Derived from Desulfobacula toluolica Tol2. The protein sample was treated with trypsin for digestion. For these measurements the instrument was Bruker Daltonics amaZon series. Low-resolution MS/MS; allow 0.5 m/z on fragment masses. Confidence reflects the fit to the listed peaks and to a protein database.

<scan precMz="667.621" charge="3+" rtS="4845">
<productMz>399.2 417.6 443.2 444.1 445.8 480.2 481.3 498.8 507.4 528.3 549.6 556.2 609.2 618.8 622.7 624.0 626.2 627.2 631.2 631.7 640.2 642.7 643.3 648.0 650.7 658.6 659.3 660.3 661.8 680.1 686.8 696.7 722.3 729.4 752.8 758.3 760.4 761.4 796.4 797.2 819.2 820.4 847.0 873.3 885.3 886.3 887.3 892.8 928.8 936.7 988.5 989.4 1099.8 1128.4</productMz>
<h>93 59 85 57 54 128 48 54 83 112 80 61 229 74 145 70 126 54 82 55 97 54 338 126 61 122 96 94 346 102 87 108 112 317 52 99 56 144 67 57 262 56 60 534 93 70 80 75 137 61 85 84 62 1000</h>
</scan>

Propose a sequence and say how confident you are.
RLEEDDDDKYLEDFAK [99%]

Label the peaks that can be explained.
399.2 (b3), 443.2 (y7++), 480.2 (y4), 481.3 (y4 isotope), 507.4 (y8++), 528.3 (b4), 609.2 (y5), 622.7 (y10++), 626.2 (b5-NH3), 627.2 (b5-NH3 isotope), 631.2 (b10-H2O++), 640.2 (b10++), 643.3 (b5), 661.8 (prec-H2O+++), 680.1 (y11++), 696.7 (b11++), 722.3 (y6), 758.3 (b6), 761.4 (b12++), 819.2 (b13++), 873.3 (b7), 885.3 (y7), 988.5 (b8), 1128.4 (y9)

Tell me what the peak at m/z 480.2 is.
Ion y4 is the peak at m/z 480.2: the last 4 residues (DFAK), charge 1+.

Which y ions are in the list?
y4, y5, y6, y7, y8, y9, y10 and y11.

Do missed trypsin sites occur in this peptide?
Number missed: 2, directly after R1 and K9.

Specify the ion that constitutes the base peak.
Ion: y9. m/z: 1128.4. Corresponds to the last 9 residues (DKYLEDFAK), charge 1+.